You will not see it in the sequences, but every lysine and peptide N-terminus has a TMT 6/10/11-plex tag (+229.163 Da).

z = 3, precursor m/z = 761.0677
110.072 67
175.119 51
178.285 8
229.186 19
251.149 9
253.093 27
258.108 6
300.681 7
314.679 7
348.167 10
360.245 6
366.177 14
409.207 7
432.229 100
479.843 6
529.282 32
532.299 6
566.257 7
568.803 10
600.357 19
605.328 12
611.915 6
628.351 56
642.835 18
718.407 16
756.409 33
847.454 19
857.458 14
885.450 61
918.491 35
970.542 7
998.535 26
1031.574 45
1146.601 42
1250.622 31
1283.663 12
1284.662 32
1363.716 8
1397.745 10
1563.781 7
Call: SDPVQELHDLAEITTLDR
Assignment confidence: 99%
Chemical formula: C95[13C]4H162N25[15N]O35 | Calculated mass: 2280.1800 Da | Share of listed intensity explained: 82% | Bonds covered: 13 of 17 | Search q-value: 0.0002 | Protein match: Endoplasmic reticulum resident protein 44 (ERP44, A0A8C0P2G7) | Organism: Canis lupus | Observed mass: 2280.181 Da | Residues whose order the peaks leave open: S1-D2, T14-D17
What each peak is:
110.072 67 immonium H
175.119 51 y1
178.285 8 ?
229.186 19 ?
251.149 9 int. LH
253.093 27 int. HD
258.108 6 int. QE
300.681 7 ?
314.679 7 ?
348.167 10 ?
360.245 6 ?
366.177 14 int. LHD
409.207 7 ?
432.229 100 b2
479.843 6 ?
529.282 32 b3
532.299 6 ?
566.257 7 ?
568.803 10 ?
600.357 19 a4
605.328 12 y5
611.915 6 ?
628.351 56 b4
642.835 18 ?
718.407 16 y6
756.409 33 b5
847.454 19 y7
857.458 14 a6
885.450 61 b6
918.491 35 y8
970.542 7 a7
998.535 26 b7
1031.574 45 y9
1146.601 42 y10
1250.622 31 b9
1283.663 12 y11
1284.662 32 ?
1363.716 8 b10
1397.745 10 ?
1563.781 7 b12

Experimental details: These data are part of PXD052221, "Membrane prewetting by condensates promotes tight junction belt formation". organism=Canis lupus familiaris. Conditions of this sample: strain: MDCK-II. Proteins were proteolysed with trypsin. Note that the instrument was Orbitrap Fusion Lumos.